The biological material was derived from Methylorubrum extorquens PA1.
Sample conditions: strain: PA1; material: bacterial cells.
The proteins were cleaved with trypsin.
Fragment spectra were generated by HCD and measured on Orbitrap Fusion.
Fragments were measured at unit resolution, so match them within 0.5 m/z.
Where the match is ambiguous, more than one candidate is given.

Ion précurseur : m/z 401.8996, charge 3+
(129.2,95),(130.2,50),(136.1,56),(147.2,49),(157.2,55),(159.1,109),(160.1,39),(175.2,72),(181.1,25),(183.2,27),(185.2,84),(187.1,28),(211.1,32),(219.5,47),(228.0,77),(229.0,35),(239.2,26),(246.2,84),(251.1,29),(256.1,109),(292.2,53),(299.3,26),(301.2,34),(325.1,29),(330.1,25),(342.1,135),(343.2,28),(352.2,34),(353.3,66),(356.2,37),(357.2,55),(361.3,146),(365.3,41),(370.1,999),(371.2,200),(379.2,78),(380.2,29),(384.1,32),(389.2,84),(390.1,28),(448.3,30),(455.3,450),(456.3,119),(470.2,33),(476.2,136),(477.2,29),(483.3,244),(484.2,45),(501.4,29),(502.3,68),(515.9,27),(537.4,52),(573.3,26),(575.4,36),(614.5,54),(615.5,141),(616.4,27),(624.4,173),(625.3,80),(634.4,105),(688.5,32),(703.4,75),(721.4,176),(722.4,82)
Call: RVNIPSYQVK
Conf.: 0.99
Modified residues: none; Formula: C54H90N16O15; Calculated mass: 1202.6772 Da; Precursor error: -0.2 ppm; Explained intensity: 58%; Backbone bonds with an ion: 7 of 9; Source protein: Small ribosomal subunit protein uS4 (rpsD, A9W966); Protein positions: 127-136; Precursor neutral mass: 1202.677 Da; Order taken from the database: R1-V2, Y7-Q8
Annotation: {"Y immonium": 136.1, "y1": 147.2, "b2-17": 239.2, "y2": 246.2, "b2": 256.1, "a3": 342.1, "y3-18": 356.2, "y3-17": 357.2, "y6^2": 361.3, "b3": 370.1, "b3 isotope": 371.2, "a4": 455.3, "b4": 483.3, "b4 isotope": 484.2, "y4": 537.4, "y5": 624.4, "y5 isotope": 625.3, "y6": 721.4, "y6 isotope": 722.4}